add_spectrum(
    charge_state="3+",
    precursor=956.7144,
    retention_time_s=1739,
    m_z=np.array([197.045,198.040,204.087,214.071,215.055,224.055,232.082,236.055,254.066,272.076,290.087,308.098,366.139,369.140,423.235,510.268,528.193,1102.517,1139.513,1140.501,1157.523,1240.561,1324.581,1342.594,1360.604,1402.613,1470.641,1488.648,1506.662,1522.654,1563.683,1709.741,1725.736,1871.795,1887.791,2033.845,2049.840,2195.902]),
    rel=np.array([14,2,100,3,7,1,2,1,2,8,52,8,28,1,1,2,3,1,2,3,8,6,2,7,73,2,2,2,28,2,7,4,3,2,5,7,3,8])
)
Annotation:
423.235	y3+ +TFR
510.268	y4+ +S
369.140	b3-H2O+
204.087	HexNAc oxonium
290.087	NeuGc-H2O oxonium
308.098	NeuGc oxonium
366.139	HexHexNAc oxonium
528.193	Hex2HexNAc oxonium
1157.523	Y0+
1360.604	Y1+
1506.662	Y1+Fuc+
1563.683	Y2+
1709.741	Y2+Fuc+
1725.736	Y3+
1887.791	Y4+
2049.840	Y5+
Best hit: EEQFN[+1710.5977]STFR
Confidence in the match: probable
Formula: C115H178N18O66; Error: +3.1 ppm; Share of listed intensity explained: 79%; Source protein: Immunoglobulin heavy constant gamma 2 (IGHG2, P01859)

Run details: Sample source (organism): Homo sapiens. Anti-HA immunoprecipitation of HA-RelA from U2OS lysates, trypsin digestion, TiO2 phosphopeptide enrichment; nanoLC C18 80 min gradient on Q Exactive HF, DDA top 10; Progenesis QI label-free, MASCOT/Proteome Discoverer search. Sample conditions: strain: U2OS expressing HA-RelA; material: HA-RelA immunoprecipitate from cell lysate; genotype: stable HA-RelA expression; extract: TiO2 phosphopeptide enrichment; medium: DMEM with 10% fetal bovine serum. Enzyme used for proteolysis: trypsin. Spectra from Q Exactive HF, fragmentation method CID.